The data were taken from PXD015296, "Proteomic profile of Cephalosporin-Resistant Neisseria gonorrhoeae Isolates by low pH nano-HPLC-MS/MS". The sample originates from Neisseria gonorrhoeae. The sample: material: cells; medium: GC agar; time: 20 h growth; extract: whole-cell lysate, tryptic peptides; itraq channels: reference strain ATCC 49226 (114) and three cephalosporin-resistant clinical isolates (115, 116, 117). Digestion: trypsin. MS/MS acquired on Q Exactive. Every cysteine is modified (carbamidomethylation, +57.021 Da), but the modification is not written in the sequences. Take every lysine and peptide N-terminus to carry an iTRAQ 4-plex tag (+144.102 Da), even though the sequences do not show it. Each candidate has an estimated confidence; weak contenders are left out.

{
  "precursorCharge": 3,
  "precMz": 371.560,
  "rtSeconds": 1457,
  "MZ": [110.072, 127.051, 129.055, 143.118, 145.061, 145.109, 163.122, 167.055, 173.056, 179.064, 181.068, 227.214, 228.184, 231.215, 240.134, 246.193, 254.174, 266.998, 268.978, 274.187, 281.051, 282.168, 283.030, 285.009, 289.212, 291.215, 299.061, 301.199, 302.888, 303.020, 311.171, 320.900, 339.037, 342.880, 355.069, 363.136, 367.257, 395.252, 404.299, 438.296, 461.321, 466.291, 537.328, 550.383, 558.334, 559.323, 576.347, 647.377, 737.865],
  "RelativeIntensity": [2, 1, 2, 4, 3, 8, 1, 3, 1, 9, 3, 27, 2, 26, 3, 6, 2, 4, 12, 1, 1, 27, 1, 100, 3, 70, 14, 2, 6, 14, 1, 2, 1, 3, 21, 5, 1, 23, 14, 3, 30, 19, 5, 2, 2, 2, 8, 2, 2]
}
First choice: HLAAN(+0.98)GIK (firm, 99%)
Molecular formula: C44[13C]6H85N13[15N]2O13
Theoretical neutral mass: 1111.6593 Da
Matched intensity: 44%
Observed mass: 1111.658 Da
Peak identities: {"291.215": "y1 +K", "404.299": "y2 +I", "461.321": "y3 +G", "576.347": "y4 +N(+0.98)", "282.168": "b1 +H", "395.252": "b2 +L", "466.291": "b3 +A", "537.328": "b4 +A", "274.187": "y1-17", "558.334": "y4-18", "559.323": "y4-17", "254.174": "a1", "367.257": "a2", "438.296": "a3", "145.061": "int. N(+0.98)G-28", "173.056": "int. N(+0.98)G", "110.072": "imm H", "145.109": "cleaved tag"}